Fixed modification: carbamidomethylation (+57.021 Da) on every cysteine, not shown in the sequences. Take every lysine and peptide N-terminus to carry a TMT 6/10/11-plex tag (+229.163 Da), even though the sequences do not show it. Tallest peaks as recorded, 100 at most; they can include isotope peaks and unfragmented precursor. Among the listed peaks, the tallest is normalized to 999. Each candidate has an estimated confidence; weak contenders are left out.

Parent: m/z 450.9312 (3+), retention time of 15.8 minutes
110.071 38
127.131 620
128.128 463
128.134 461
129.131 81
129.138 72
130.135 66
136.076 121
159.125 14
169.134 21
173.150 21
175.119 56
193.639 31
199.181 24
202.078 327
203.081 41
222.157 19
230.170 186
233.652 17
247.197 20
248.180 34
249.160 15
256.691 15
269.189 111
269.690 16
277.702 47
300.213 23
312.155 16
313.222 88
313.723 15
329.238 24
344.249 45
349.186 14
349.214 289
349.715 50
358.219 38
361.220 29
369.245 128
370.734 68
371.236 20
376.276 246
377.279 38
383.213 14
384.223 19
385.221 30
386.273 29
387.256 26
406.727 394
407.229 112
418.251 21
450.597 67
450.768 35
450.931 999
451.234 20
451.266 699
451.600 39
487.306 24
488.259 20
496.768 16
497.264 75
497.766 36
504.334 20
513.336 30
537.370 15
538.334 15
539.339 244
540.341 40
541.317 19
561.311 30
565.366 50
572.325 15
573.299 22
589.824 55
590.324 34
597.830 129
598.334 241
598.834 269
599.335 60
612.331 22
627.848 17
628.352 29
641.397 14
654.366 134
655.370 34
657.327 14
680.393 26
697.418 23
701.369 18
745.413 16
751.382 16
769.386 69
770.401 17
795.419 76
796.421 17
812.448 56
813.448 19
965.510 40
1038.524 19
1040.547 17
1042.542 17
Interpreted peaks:
376.276 → y1 +K
539.339 → y2 +Y
654.366 → y3 +D
769.386 → y4 +D
965.510 → y6 +PV
386.273 → b1 +R
193.639 → b1++
697.418 → b4 +PVD
349.214 → b4++
812.448 → b5 +D
406.727 → b5++
488.259 → b6++ +Y
751.382 → y4-H2O
233.652 → b2-NH3++
565.366 → b3-NH3
680.393 → b4-NH3
795.419 → b5-NH3
450.931 → precursor+++
312.155 → internal PVD
136.076 → Imm-Y
230.170 → whole tag
127.131 → tag reporter
128.128 → tag reporter
128.134 → tag reporter
129.131 → tag reporter
129.138 → tag reporter
130.135 → tag reporter
349.715 → b4++ M+1
377.279 → y1 M+1
407.229 → b5++ M+1
451.266 → precursor+++ M+1
451.600 → precursor+++ M+2
540.341 → y2 M+1
655.370 → y3 M+1
796.421 → b5-NH3 M+1
813.448 → b5 M+1
Best match: RPVDDYK
How sure: highly likely, 95%
Molecular formula: C55[13C]8H101N13[15N]2O17
Theoretical neutral mass: 1349.7709 Da
Error: +0.6 ppm
Matched intensity: 67%
Bond coverage: 5 of 6
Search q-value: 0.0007
Peptide ends: one end was not made by the enzyme
Order not shown by the fragments: P2-V3

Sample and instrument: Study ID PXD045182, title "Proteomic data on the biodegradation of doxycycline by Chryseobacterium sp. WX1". The origin of the sample is Chryseobacterium sp. P567. Sample conditions: strain: WX1; material: cells; time: 24 h; medium: doxycycline degradation medium. Enzyme: trypsin. Run on Orbitrap Exploris 480, fragmented with HCD.